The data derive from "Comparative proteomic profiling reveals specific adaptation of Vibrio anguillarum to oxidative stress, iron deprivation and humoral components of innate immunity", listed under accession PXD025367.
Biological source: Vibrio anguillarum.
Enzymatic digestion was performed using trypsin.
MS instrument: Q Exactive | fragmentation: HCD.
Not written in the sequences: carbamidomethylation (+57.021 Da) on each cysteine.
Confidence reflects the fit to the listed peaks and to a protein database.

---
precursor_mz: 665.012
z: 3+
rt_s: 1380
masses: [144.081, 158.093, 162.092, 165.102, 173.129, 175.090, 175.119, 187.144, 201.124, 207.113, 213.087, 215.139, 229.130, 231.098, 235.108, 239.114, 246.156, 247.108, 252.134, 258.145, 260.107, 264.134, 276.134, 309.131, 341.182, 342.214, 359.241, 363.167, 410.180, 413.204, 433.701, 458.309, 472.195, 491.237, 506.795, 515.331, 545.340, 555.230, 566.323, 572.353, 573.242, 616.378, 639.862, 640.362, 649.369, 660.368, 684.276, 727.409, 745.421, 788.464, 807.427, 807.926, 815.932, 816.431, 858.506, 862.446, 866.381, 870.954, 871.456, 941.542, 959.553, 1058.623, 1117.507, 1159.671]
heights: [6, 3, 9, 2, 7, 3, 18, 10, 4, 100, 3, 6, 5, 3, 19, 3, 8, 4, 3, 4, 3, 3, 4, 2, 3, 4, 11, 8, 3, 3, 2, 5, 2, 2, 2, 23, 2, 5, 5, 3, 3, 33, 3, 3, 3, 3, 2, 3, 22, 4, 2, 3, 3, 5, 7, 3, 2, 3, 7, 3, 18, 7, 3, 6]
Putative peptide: SFQYGNHTVTLETGVIAR
Probability correct: 99%
Also possible: n/a
Elemental formula: C88H137N25O28
Share of listed intensity explained: 81%
Backbone bonds with an ion: 13 of 17
From protein: Polyribonucleotide nucleotidyltransferase (pnp, A0ABR9Z6Z0)
Position in protein: 9-26
Order not fixed by the main ion series: S1-F2, Y4-H7
Annotated peaks:
158.093	y1-NH3
173.129	internal TV-CO
175.119	y1
187.144	internal TL-CO
201.124	internal TV
207.113	a2
213.087	internal ET-H2O
215.139	internal TL
229.130	y2-NH3
231.098	internal ET
235.108	b2
239.114	internal HT
246.156	y2
258.145	internal TGV
276.134	internal FQ
309.131	internal GNH
342.214	y3-NH3
359.241	y3
363.167	b3
410.180	internal GNHT
458.309	y4
472.195	internal YGNH
515.331	y5
616.378	y6
639.862	y12-H2O++
640.362	y12-H2O++ isotope
727.409	y7-H2O
745.421	y7
815.932	y15++
816.431	y15++ isotope
858.506	y8
870.954	y16-H2O++
871.456	y16-NH3++
941.542	y9-H2O
959.553	y9
1058.623	y10
1117.507	b10-H2O
1159.671	y11